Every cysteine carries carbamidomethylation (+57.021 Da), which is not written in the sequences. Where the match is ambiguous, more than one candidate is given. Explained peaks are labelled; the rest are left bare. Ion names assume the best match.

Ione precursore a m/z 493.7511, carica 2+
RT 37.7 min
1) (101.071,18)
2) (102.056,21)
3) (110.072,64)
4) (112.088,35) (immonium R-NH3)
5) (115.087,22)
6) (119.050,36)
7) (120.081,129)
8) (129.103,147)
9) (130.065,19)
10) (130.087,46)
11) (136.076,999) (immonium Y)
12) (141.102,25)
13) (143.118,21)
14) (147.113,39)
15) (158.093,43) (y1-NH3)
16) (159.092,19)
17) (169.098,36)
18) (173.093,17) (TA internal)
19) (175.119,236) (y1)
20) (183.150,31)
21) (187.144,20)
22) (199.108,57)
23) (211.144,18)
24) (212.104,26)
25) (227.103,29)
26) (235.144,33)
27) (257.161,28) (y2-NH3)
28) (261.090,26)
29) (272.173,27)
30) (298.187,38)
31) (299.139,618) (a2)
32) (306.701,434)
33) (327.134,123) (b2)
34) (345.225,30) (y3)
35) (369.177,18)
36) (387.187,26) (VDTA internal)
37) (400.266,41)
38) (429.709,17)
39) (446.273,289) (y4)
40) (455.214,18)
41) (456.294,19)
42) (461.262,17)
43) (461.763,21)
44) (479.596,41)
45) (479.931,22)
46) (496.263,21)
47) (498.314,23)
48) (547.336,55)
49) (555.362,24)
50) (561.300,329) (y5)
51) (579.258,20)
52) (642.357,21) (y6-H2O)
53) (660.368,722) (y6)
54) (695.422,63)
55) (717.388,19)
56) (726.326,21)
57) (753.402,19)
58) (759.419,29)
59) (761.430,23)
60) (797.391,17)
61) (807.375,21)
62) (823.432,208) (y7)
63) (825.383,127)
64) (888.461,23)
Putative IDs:
1. YYVDTAVR - 99%
Error: +0.8 ppm; Share of listed intensity explained: 64%; Backbone bonds with an ion: 6 of 7; Species: Homo sapiens; Observed mass: 985.488 Da

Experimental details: Species: Homo sapiens. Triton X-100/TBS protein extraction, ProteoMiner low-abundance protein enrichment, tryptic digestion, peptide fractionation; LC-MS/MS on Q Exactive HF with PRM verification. Experimental condition: material: bladder tissue; method: LC-MS/MS, Q Exactive HF. Ions fragmented via HCD.